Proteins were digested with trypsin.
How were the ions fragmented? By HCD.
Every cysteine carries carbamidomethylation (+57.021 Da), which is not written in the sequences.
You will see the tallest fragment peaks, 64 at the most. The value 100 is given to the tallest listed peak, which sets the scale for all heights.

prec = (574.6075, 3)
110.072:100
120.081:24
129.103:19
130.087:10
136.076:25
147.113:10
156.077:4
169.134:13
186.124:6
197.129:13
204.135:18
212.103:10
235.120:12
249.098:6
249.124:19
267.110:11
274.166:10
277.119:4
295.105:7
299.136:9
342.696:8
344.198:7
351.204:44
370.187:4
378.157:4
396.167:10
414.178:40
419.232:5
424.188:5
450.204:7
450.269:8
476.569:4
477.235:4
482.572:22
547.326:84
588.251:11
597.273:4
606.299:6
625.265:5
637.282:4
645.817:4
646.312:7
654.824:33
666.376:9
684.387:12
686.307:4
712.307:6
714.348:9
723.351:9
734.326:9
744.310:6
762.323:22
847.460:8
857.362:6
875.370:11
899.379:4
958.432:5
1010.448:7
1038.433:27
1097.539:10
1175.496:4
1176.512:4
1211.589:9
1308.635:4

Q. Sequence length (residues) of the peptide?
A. Length: 14 residues.

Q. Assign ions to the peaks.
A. 147.113 is y1 +K; 204.135 is y2 +G; 351.204 is y3 +F; 450.269 is y4 +V; 547.326 is y5 +P; 274.166 is y5++; 684.387 is y6 +H; 342.696 is y6++; 1097.539 is y9 +SYY; 1211.589 is y10 +N; 606.299 is y10++; 1308.635 is y11 +P; 654.824 is y11++; 723.351 is y12++ +H; 482.572 is y12+++; 277.119 is b2 +FE; 414.178 is b3 +H; 712.307 is b6 +PNS; 875.370 is b7 +Y; 1038.433 is b8 +Y; 1175.496 is b9 +H; 588.251 is b9++; 686.307 is b11++ +PV; 129.103 is y1-H2O; 130.087 is y1-NH3; 186.124 is y2-H2O; 645.817 is y11-H2O++; 646.312 is y11-NH3++; 714.348 is y12-H2O++; 396.167 is b3-H2O; 857.362 is b7-H2O; 249.124 is a2; 169.134 is internal PV-CO; 197.129 is internal PV; 212.103 is internal PN; 235.120 is internal HP; 249.098 is internal EH-H2O; 267.110 is internal EH; 299.136 is internal PNS; 344.198 is internal PVF; 625.265 is internal PNSYY; 762.323 is internal PNSYYH; 110.072 is H immonium; 120.081 is F immonium; 136.076 is Y immonium

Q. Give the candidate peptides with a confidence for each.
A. {"FEHPNSYYHPVFGK": "99%"}